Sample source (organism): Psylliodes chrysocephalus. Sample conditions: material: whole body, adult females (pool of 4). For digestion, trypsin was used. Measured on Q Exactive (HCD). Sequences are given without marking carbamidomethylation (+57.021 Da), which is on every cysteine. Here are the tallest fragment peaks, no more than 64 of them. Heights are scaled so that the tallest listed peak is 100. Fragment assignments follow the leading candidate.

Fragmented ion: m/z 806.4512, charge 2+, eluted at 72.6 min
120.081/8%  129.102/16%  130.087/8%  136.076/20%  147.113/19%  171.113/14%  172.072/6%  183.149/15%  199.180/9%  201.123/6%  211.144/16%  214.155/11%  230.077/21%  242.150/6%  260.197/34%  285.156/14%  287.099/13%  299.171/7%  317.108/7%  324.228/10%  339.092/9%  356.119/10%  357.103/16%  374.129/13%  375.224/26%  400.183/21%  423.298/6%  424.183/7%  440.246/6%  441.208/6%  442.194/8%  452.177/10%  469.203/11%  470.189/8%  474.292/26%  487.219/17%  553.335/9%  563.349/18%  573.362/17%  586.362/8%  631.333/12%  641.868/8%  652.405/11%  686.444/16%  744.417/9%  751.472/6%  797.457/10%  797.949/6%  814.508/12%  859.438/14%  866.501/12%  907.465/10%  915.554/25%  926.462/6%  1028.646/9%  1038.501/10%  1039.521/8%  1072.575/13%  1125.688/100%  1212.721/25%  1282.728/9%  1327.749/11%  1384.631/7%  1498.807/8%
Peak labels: y(1) +K (147.113) | y(2) +L (260.197) | y(3) +D (375.224) | y(4) +V (474.292) | y(5) +V (573.362) | y(6) +L (686.444) | y(7) +Q (814.508) | y(8) +T (915.554) | y(9) +L (1028.646) | y(10) +P (1125.688) | y(10)++ (563.349) | y(11) +S (1212.721) | y(12) +D (1327.749) | y(14) +GN (1498.807) | b(2) +IG (171.113) | b(3) +N (285.156) | b(4) +D (400.183) | b(5) +S (487.219) | b(9) (926.462) | y(1)-H2O (129.102) | y(1)-NH3 (130.087) | b(5)-H2O (469.203) | b(5)-NH3 (470.189) | int GN (172.072) | int PL-CO (183.149) | int PL (211.144) | int QL-CO (214.155) | int ND (230.077) | int QL (242.150) | int GND (287.099) | int NDS (317.108) | int GNDS (374.129) | int PLTQL (553.335) | int PLTQLV (652.405)
Ranked matches:
  IGNDSPLTQLVVDLK (near certain, 99%)
Modified residues: none | Molecular formula: C71H122N18O24 | Intensity explained: 68% | Taxon: Psylliodes chrysocephalus | Neutral mass: 1610.888 Da | Stretches of unproven order: none